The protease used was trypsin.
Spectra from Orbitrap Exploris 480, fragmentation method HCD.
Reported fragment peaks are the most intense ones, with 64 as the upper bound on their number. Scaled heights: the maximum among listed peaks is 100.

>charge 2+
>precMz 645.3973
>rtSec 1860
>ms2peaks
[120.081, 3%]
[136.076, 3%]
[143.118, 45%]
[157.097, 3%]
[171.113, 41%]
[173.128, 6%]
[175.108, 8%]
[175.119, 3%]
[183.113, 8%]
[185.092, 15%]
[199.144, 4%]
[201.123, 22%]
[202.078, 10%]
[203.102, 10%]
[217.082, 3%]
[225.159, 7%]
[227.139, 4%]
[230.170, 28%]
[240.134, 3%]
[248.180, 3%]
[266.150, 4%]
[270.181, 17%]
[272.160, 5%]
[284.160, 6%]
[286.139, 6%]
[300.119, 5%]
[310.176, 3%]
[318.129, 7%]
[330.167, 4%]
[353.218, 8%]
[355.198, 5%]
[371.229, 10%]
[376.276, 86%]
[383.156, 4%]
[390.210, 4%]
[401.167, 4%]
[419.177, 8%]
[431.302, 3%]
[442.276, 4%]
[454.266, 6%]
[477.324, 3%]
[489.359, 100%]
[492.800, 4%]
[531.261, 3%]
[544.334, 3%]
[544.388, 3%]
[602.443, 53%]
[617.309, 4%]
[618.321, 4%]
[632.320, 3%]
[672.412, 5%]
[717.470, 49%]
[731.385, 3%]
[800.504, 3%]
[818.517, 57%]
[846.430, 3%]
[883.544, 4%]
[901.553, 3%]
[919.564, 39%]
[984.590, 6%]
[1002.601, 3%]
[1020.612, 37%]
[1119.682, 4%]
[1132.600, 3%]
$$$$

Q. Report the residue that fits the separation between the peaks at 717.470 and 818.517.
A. The residue mass of threonine (T) is 101.048, which matches the gap of 101.047.

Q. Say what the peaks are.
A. 143.118 a2 | 171.113 b2 | 173.128 int VT-CO | 175.108 int TT-CO | 183.113 int VT-H2O | 185.092 int TT-H2O | 201.123 int VT | 203.102 int TT | 217.082 int TD | 230.170 tag ion | 270.181 b3 | 300.119 int TTD-H2O | 318.129 int TTD | 330.167 int TDI | 353.218 b4-H2O | 371.229 b4 | 376.276 y1 | 419.177 int TTTD | 454.266 b5-H2O | 489.359 y2 | 602.443 y3 | 717.470 y4 | 800.504 y5-H2O | 818.517 y5 | 901.553 y6-H2O | 919.564 y6 | 1002.601 y7-H2O | 1020.612 y7 | 1119.682 y8

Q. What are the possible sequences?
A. GIVTTTDILK[+229.1629] (99%)

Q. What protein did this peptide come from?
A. CBS domain-containing protein (EU348_01205, A0A411DHM5, Chryseobacterium indologenes), residues 127 to 136; the same sequence is also encoded elsewhere (other genes: 2).

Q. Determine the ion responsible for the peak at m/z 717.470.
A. m/z 717.470 is due to y4, that is, the last 4 residues (DILK), charge 1+.

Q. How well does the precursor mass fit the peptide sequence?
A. Since the calculated m/z is 645.3975, the error works out to -0.4 ppm.